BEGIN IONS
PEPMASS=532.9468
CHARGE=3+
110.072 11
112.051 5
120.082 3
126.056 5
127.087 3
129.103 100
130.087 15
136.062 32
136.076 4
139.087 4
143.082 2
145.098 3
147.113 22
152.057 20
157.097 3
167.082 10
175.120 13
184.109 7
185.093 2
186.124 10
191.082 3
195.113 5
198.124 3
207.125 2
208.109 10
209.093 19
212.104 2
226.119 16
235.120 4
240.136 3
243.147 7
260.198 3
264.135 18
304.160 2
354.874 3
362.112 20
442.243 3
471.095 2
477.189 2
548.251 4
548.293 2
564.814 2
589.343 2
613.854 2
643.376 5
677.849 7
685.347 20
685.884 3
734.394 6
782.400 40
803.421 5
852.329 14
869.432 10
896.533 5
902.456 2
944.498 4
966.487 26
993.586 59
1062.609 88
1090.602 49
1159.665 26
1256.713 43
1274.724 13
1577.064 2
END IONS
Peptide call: KNPPS(ph)PPRPTGQIK (confidence 99%)
Modifications: phosphorylation on S5 | Molecular formula: C67H114N21O22P | Theoretical neutral mass: 1595.8185 Da | Matched intensity: 50% | Bond coverage: 6 of 13 | Source protein: Endoplasmic reticulum junction formation protein lunapark (A0A913Y2F4) | Protein's organism: Exaiptasia diaphana | Order not shown by the fragments: K1-N2, P3-S5, P7-R8, P9-Q12
Explained peaks:
147.113: y1
260.198: y2
643.376: y6
896.533: y8
993.586: y9
677.849: y12(2+)
243.147: b2
129.103: y1-18
130.087: y1-17
1062.609: y10-98
1159.665: y11-98
1256.713: y12-98
685.884: y13-98(2+)
226.119: b2-17
362.112: internal-PPS(ph)

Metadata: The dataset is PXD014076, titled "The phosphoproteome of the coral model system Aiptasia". Species sampled: Exaiptasia diaphana. Experimental condition: material: whole anemones; extract: TiO2 phosphopeptide enrichment after high pH fractionation. The protease here was trypsin. Where isotope peaks gave a fragment's charge, it was converted to its singly charged m/z.